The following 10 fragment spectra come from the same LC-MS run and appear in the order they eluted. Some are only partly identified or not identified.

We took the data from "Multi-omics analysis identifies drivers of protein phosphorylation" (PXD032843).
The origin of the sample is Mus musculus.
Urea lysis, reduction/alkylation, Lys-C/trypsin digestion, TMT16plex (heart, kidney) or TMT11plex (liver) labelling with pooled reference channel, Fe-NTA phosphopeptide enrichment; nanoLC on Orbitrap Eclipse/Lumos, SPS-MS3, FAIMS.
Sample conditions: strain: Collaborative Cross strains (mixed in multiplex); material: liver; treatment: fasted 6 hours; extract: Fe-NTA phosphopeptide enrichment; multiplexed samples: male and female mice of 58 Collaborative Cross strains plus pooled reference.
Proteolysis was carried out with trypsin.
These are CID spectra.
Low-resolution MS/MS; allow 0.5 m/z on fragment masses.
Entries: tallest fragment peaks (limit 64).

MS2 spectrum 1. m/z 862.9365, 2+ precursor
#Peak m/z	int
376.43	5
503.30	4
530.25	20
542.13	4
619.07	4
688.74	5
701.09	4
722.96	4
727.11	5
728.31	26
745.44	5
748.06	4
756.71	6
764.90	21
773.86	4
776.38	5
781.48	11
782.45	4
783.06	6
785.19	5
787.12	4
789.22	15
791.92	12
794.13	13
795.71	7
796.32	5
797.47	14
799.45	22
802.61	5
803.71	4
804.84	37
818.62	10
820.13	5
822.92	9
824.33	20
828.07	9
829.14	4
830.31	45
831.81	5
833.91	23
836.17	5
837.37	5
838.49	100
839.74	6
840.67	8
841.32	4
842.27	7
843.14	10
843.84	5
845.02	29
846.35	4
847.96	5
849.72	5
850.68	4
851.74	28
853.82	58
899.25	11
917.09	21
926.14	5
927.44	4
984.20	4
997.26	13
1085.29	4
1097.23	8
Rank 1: [TMT6plex]-NS[Phospho]ETGGAAPTPGK[TMT6plex], 80%; [TMT6plex]-NSET[Phospho]GGAAPTPGK[TMT6plex], 20%
Positional isomers that this scan does not fully resolve.
Source protein: SH2 domain-containing adapter protein E (She, Q8BSD5)
Peak assignments, assuming the first: y3 (530.25); y5 (728.31); y6 (799.45); y8 (927.44); b7 (926.14); b8 (997.26); b3-H3PO4 (542.13); b6-H2O (837.37); b8-H3PO4 (899.25); p-H2O^2 (853.82)

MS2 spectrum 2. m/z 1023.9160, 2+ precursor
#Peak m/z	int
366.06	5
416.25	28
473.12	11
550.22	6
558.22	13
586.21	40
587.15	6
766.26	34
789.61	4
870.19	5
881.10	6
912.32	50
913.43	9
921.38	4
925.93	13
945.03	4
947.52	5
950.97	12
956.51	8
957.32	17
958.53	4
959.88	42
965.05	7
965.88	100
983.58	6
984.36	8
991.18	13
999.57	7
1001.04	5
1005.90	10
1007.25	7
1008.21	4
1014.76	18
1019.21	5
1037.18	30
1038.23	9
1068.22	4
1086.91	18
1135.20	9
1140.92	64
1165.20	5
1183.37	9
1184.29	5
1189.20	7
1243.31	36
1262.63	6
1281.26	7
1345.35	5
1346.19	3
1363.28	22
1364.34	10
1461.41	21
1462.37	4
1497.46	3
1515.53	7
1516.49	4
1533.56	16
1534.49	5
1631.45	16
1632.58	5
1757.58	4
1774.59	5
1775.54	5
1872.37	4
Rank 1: [TMT6plex]-ADGIPNDSS[Phospho]DSEMEDR, 90%; [TMT6plex]-ADGIPNDS[Phospho]SDSEMEDR, 10%
Positional isomers that this scan does not fully resolve.
Mods: a TMT 6/10/11-plex tag on the N-terminus and phosphorylation on S9
Elemental formula: C74[13C]4H125N21[15N]O38PS
Source protein: 3'-5' RNA helicase YTHDC2 (Ythdc2, B2RR83)
Peak assignments, assuming the first: y4 (550.22); y6 (766.26); y7 (881.10); y9 (1135.20); y11 (1364.34); y12 (1461.41); y14 (1631.45); b2 (416.25); b3 (473.12); b4 (586.21); b7 (912.32); b8 (999.57); b12 (1497.46); b14 (1757.58); y9-H3PO4 (1037.18); y12-H3PO4 (1363.28); y14-H3PO4 (1533.56); b10-H3PO4 (1183.37); b15-H3PO4 (1774.59); a4 (558.22); p-H2O^2 (1014.76); b4 isotope (587.15); b7 isotope (913.43); y9-H3PO4 isotope (1038.23); b10-H3PO4 isotope (1184.29); y12 isotope (1462.37); y14-H3PO4 isotope (1534.49); y14 isotope (1632.58); b15-H3PO4 isotope (1775.54)

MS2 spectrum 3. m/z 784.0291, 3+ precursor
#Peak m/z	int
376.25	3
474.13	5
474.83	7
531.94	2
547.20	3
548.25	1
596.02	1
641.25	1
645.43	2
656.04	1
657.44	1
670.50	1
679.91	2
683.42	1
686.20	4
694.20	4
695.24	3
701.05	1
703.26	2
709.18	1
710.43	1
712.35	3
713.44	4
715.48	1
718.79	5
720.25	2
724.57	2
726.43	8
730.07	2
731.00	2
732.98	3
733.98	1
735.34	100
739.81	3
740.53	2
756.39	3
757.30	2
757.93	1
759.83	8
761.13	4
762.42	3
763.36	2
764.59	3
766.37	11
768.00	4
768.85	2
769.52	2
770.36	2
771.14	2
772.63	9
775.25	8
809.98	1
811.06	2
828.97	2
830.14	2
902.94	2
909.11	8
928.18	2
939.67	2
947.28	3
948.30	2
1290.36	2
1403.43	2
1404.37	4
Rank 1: [TMT6plex]-SDSS[Phospho]LETMENPGVM[Oxidation]GNK[TMT6plex], 40%; [TMT6plex]-SDS[Phospho]SLETMENPGVM[Oxidation]GNK[TMT6plex], 30%; [TMT6plex]-S[Phospho]DSSLETMENPGVM[Oxidation]GNK[TMT6plex], 15%
Positional isomers that this scan does not fully resolve.
Source protein: Phosphatidylinositide phosphatase SAC2 (Inpp5f, Q8CDA1)
Peak assignments, assuming the first: y1 (376.25); y3 (547.20); y4 (694.20); y7 (947.28); y7^2 (474.13); b4 (686.20); b13^2 (828.97); y5-H2O (775.25); b12-H2O^2 (770.36); y3 isotope (548.25); y4 isotope (695.24)

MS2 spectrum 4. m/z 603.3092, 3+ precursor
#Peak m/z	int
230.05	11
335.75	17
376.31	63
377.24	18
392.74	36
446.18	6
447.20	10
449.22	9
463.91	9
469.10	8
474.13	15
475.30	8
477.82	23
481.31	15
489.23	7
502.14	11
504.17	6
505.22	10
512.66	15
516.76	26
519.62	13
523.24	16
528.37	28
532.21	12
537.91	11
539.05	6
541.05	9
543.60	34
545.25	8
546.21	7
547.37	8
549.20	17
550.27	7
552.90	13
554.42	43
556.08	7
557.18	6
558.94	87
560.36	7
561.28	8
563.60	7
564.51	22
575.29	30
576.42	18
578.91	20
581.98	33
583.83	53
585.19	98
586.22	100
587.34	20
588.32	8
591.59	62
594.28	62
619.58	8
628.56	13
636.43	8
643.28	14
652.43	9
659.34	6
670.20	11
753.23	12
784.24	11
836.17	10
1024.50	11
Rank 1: [TMT6plex]-SVS[Phospho]VATGLNM[Oxidation]M[Oxidation]K[TMT6plex], 80%; [TMT6plex]-S[Phospho]VSVATGLNM[Oxidation]M[Oxidation]K[TMT6plex], 15%
Positional isomers that this scan does not fully resolve.
Source protein: BAR/IMD domain-containing adapter protein 2-like 1 (Baiap2l1, Q9DBJ3)
Peak assignments, assuming the first: y1 (376.31); y2 (523.24); y3 (670.20); y3^2 (335.75); y4 (784.24); y4^2 (392.74); y5^2 (449.22); y6^2 (477.82); y7^2 (528.37); b5 (753.23); b8 (1024.50); b8^2 (512.66); b10^2 (643.28); y2-H2O (505.22); y3-H2O (652.43); b7-H2O^2 (447.20); b8-H3PO4^2 (463.91); b10-H3PO4^2 (594.28); y1 isotope (377.24)

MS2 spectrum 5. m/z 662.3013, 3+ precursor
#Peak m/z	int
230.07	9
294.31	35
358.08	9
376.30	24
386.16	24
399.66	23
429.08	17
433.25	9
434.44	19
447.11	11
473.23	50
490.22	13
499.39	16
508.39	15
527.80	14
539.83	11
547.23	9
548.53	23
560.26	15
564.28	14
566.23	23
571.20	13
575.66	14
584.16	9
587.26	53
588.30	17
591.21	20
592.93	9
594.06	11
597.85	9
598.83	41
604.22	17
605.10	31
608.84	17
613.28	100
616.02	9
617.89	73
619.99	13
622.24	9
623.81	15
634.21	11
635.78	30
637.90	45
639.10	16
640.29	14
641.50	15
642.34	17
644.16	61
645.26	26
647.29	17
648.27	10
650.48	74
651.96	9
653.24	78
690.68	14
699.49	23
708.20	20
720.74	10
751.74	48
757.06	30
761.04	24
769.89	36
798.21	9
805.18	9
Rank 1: [Acetyl]-MDSASQDINLNS[Phospho]PNK[TMT6plex], 95%
Mods: acetylation on the N-terminus, phosphorylation on S12 and a TMT 6/10/11-plex tag on K15
Elemental formula: C75[13C]4H131N21[15N]O33PS
Source protein: Tumor protein D54 (Tpd52l2, Q9CYZ2)
Peak assignments: y1 (376.30); y2 (490.22); y3 (587.26); y3^2 (294.31); y7^2 (548.53); y8^2 (605.10); y11^2 (769.89); b4 (447.11); y3 isotope (588.30)

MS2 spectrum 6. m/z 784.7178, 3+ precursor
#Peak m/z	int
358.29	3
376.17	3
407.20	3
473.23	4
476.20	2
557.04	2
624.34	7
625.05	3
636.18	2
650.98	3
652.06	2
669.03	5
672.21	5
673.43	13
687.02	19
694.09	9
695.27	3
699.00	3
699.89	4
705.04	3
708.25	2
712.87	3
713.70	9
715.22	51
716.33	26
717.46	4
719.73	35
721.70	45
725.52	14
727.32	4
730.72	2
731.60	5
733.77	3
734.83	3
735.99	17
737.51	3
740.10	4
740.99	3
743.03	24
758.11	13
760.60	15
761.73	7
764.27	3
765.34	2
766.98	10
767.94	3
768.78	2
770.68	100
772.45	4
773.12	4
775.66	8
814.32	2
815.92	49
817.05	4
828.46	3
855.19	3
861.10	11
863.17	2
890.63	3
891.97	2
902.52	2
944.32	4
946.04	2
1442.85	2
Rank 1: [TMT6plex]-MDRT[Phospho]PPPPTLS[Phospho]PAAVTVGR, 75%; [TMT6plex]-MDRTPPPPT[Phospho]LS[Phospho]PAAVTVGR, 20%
Positional isomers that this scan does not fully resolve.
Source protein: Polyhomeotic-like protein 3 (Phc3, Q8CHP6)
Peak assignments, assuming the first: y14 (1442.85); y16^2 (861.10); b2 (476.20); y13-H3PO4^2 (624.34); y14-NH3^2 (713.70); b4-H3PO4 (715.22); b4-H3PO4^2 (358.29); b11-H3PO4^2 (743.03); y7 or y13^2 (673.43); y14^2 or y15-H3PO4^2 (721.70); y15^2 or y8 (770.68); b4-H3PO4 isotope (716.33)

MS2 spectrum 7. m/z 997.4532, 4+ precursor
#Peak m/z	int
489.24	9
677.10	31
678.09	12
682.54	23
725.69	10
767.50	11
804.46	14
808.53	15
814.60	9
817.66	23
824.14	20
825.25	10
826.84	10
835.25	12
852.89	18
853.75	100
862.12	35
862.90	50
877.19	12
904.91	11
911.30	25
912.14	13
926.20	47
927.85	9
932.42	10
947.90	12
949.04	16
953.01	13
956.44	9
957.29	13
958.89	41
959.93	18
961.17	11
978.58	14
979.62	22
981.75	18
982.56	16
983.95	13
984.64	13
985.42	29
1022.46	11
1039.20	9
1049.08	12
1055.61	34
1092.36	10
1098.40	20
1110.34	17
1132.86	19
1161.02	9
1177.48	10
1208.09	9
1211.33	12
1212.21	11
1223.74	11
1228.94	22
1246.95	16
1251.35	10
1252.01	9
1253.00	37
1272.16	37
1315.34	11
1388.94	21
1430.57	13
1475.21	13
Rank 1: [TMT6plex]-STST[Phospho]PNVHMVSTTAPMDSSLM[Oxidation]QFTAQSFSTDAAGR, 40%; [TMT6plex]-STS[Phospho]TPNVHMVSTTAPMDSSLM[Oxidation]QFTAQSFSTDAAGR, 15%; [TMT6plex]-STSTPNVHMVS[Phospho]TTAPMDSSLM[Oxidation]QFTAQSFSTDAAGR, 15%; [TMT6plex]-S[Phospho]TSTPNVHMVSTTAPMDSSLM[Oxidation]QFTAQSFSTDAAGR, 10%
Positional isomers that this scan does not fully resolve.
Peak assignments, assuming the first: y5 (489.24); y7 (677.10); y8 (824.14); y9 (911.30); y10 (1039.20); y11 (1110.34); y12 (1211.33); b11^2 (725.69); b13^2 (826.84); b14^2 (862.90); b20^2 (1177.48); b21^2 (1251.35); b22^2 (1315.34); b23^2 (1388.94); y11-H2O (1092.36); y7 isotope (678.09); y8 isotope (825.25); y9 isotope (912.14); y12 isotope (1212.21)

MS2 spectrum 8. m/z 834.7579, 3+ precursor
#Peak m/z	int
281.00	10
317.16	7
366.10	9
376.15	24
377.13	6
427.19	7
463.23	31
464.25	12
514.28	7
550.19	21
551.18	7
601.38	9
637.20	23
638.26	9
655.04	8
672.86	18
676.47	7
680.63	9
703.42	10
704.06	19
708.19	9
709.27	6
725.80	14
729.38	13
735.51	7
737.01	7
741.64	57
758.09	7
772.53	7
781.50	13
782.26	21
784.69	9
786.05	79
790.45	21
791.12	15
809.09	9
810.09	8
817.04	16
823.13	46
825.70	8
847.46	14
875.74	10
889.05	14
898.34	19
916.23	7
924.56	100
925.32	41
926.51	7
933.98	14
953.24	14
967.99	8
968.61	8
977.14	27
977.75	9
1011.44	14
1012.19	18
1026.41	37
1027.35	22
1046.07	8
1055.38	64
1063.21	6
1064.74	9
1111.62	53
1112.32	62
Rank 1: [TMT6plex]-SPPSGS[Phospho]QSLLEGIMTASSSK[TMT6plex], 35%; [TMT6plex]-SPPSGSQS[Phospho]LLEGIMTASSSK[TMT6plex], 35%; [TMT6plex]-SPPS[Phospho]GSQSLLEGIMTASSSK[TMT6plex], 15%; [TMT6plex]-SPPSGSQSLLEGIMT[Phospho]ASSSK[TMT6plex], 5%
Positional isomers that this scan does not fully resolve.
Source protein: 182 kDa tankyrase-1-binding protein (Tnks1bp1, P58871)
Peak assignments, assuming the first: y1 (376.15); y2 (463.23); y3 (550.19); y4 (637.20); y5 (708.19); y15^2 (924.56); y16^2 (953.24); b1 (317.16); b13^2 (782.26); b14^2 (847.46); b15^2 (898.34); b17^2 (977.14); b12-H3PO4^2 (676.47); b15-H2O^2 (889.05); b17-H2O^2 (967.99); b18-H2O^2 (1011.44); y1 isotope (377.13); y2 isotope (464.25); y3 isotope (551.18); y4 isotope (638.26)

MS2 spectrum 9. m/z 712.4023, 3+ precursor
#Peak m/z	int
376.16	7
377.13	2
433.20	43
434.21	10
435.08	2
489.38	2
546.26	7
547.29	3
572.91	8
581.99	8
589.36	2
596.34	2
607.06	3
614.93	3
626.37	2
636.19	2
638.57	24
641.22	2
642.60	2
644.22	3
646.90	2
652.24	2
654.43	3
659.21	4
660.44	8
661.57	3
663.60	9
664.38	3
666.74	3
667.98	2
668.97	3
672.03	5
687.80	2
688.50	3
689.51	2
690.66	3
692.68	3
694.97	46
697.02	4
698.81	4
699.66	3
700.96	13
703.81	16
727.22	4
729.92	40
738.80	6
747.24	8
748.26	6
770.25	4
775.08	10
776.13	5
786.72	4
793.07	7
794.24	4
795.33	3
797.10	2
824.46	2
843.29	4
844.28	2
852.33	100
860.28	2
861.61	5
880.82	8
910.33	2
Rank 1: [TMT6plex]-S[Phospho]PISVPGGSALISNLGK[TMT6plex], 65%; [TMT6plex]-SPIS[Phospho]VPGGSALISNLGK[TMT6plex], 25%; [TMT6plex]-SPISVPGGS[Phospho]ALISNLGK[TMT6plex], 5%
Positional isomers that this scan does not fully resolve.
Source protein: Host cell factor 1 (Hcfc1, Q61191)
Peak assignments, assuming the first: y1 (376.16); y2 (433.20); y4 (660.44); y5 (747.24); b3 (607.06); b10^2 (581.99); b11^2 (638.57); b12^2 (694.97); b15^2 (852.33); y12-NH3^2 (663.60); y1 isotope (377.13); y2 isotope (434.21); y4 isotope (661.57)

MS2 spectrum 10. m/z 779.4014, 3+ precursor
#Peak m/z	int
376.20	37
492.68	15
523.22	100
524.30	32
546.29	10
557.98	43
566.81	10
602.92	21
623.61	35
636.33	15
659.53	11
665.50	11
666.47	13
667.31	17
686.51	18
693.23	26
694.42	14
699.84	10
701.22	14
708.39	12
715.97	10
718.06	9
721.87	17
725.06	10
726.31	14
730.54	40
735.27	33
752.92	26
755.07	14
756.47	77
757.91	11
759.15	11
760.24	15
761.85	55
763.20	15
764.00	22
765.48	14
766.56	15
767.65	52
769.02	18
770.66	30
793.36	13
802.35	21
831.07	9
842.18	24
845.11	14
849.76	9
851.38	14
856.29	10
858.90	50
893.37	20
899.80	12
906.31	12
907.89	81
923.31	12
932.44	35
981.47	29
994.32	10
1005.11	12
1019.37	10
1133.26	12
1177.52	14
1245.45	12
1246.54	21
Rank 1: [TMT6plex]-MLENQSSLLS[Phospho]GSSGIFK[TMT6plex], 50%; [TMT6plex]-MLENQSSLLSGSS[Phospho]GIFK[TMT6plex], 30%; [TMT6plex]-MLENQSSLLSGS[Phospho]SGIFK[TMT6plex], 15%
Positional isomers that this scan does not fully resolve.
Source protein: Monocarboxylate transporter 10 (Slc16a10, Q3U9N9)
Peak assignments, assuming the first: y1 (376.20); y2 (523.22); y3 (636.33); y4 (693.23); y8^2 (546.29); y9^2 (602.92); y10^2 (659.53); b7 (1019.37); b8^2 (566.81); b9 (1245.45); b9^2 (623.61); b11^2 (735.27); b15^2 (907.89); b8-H2O^2 (557.98); b11-H3PO4^2 (686.51); b6 or y15^2 (932.44); y2 isotope (524.30); y4 isotope (694.42)